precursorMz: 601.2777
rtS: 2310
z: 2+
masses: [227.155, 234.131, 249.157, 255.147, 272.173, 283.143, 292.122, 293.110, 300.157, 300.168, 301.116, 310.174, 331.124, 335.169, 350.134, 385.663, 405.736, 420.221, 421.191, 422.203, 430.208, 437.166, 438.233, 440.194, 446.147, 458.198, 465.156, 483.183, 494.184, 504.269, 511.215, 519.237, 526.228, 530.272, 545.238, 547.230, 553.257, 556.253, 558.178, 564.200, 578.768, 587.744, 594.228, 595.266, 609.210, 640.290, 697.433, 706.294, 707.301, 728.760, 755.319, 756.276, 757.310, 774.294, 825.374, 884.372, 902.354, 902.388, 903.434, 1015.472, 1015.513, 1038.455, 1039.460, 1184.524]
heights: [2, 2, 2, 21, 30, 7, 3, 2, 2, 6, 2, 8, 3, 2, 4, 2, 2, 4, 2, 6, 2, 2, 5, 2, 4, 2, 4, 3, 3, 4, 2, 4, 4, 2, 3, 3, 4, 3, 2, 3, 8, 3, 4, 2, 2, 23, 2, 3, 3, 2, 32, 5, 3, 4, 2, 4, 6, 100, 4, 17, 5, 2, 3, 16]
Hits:
- WLFDSDQYK [very strong]
Mods: none
Elemental formula: C57H76N12O17
Calculated mass: 1200.5451 Da
Share of listed intensity explained: 58%
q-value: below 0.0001
From protein: Putrescine-binding periplasmic protein (CCNA_03239, A0A0H3CBV6)
Location: 172-180
Precursor neutral mass: 1200.541 Da
Fragment ions:
m/z 272.173: a2
m/z 300.168: b2
m/z 310.174: y2
m/z 331.124: int(SDQ)
m/z 350.134: int(FDS)
m/z 420.221: y3-H2O
m/z 438.233: y3
m/z 446.147: int(DSDQ)
m/z 465.156: int(FDSD)
m/z 494.184: int(SDQY)
m/z 553.257: y4
m/z 640.290: y5
m/z 755.319: y6
m/z 884.372: y7-H2O
m/z 902.388: y7
m/z 1015.472: y8

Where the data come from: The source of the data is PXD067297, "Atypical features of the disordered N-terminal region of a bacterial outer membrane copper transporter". The sample material stems from Caulobacter vibrioides NA1000. Experimental condition: strain: NA1000; medium: PYE. The proteins underwent trypsin digestion. Which instrument? timsTOF Pro.